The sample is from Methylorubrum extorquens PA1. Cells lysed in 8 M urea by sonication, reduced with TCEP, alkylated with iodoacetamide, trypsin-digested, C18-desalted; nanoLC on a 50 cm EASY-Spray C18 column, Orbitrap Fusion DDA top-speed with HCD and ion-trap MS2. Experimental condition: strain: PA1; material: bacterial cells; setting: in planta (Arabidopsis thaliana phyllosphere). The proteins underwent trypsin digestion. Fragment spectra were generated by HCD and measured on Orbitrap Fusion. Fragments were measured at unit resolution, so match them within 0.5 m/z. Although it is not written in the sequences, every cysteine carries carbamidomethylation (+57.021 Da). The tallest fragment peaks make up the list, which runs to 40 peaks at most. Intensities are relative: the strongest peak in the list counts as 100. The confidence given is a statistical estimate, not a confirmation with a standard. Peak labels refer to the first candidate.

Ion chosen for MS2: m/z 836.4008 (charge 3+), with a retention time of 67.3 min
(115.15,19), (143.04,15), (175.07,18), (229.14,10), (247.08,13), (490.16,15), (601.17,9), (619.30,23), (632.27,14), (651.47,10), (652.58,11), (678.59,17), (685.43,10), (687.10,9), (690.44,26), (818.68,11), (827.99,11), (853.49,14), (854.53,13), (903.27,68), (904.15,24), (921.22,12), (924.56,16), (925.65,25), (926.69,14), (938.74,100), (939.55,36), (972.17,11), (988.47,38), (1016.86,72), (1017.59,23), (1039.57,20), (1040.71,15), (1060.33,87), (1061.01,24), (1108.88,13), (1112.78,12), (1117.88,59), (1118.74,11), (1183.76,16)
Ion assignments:
y1 +R: 175.07
y4 +SLD: 490.16
y5 +E: 619.30
y6 +A: 690.44
y7 +Y: 853.49
y8 +A: 924.56
y9 +D: 1039.57
y16++: 903.27
y17++ +A: 938.74
y18++ +V: 988.47
y19++ +G: 1016.86
y20++ +S: 1060.33
y21++ +D: 1117.88
b2 +AA: 143.04
b7: 632.27
b12: 1112.78
b14++ +EN: 678.59
b17++ +IDA: 827.99
b8-H2O: 685.43
a2: 115.15
y9 M+1: 1040.71
Peptide matches: {"AAMDSGVAGRPVENIDAYAESLDR": "confident, 99%"}
PTMs: none; Formula: C104H167N31O39S; Theoretical neutral mass: 2506.1758 Da; Backbone bonds with an ion: 16 of 23; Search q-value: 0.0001; Residues whose order the peaks leave open: G9-V12, E13-N14, S21-D23